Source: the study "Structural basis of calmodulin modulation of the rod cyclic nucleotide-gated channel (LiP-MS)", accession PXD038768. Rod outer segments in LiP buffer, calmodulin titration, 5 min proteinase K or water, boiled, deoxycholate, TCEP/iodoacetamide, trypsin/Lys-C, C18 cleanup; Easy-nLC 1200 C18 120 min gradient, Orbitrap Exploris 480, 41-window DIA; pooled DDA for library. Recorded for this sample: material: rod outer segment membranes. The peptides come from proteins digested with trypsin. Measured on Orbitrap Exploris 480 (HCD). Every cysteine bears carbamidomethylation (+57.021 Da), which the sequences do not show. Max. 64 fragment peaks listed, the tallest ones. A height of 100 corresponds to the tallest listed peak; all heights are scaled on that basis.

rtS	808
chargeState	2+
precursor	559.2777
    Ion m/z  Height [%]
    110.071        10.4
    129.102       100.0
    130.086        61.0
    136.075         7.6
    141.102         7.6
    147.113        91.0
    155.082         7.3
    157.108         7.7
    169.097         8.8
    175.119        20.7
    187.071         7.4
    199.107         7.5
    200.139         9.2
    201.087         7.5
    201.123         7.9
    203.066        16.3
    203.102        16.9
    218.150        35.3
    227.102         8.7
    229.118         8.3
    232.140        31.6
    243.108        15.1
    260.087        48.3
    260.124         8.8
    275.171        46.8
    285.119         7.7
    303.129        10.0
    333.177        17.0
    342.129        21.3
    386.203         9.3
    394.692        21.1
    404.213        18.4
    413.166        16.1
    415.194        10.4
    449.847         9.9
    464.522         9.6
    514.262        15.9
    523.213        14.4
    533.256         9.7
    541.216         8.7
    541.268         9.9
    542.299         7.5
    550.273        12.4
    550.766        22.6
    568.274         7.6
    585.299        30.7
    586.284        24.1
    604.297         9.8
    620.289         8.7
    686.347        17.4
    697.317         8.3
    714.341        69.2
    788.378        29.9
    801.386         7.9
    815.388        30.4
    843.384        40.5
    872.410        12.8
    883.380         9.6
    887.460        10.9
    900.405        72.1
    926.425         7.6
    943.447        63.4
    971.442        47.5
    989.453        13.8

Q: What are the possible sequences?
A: REEVAEEGAK (confidence 99%)

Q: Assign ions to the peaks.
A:
| m/z | ion |
|---|---|
| 129.102 | y1-H2O |
| 147.113 | y1 |
| 900.405 | b8 |
| 714.341 | b6 |
| 943.447 | a9 |
| 130.086 | y1-NH3 |
| 971.442 | b9 |
| 275.171 | y3 |
| 843.384 | b7 |
| 218.150 | y2 |
| 585.299 | b5 |
| 815.388 | a7 |
| 586.284 | y6-H2O |
| 550.766 | precursor-NH3++ |
| 404.213 | y4 |
| 686.347 | a6 |
| 514.262 | b4 |
| 872.410 | a8 |
| 550.273 | precursor-H2O++ |
| 415.194 | b3 |
| 604.297 | y6 |
| 533.256 | y5 |
| 883.380 | b8-NH3 |
| 386.203 | y4-H2O |
| 200.139 | y2-H2O |
| 229.118 | EV internal |
| 697.317 | b6-NH3 |
| 201.123 | y2-NH3 |
| 568.274 | b5-NH3 |
| 201.087 | AE internal |
| 187.071 | EG internal |

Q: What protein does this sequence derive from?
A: Microtubule associated protein 1A (MAP1A, A0A3Q1M9Z4), residues 575 to 584.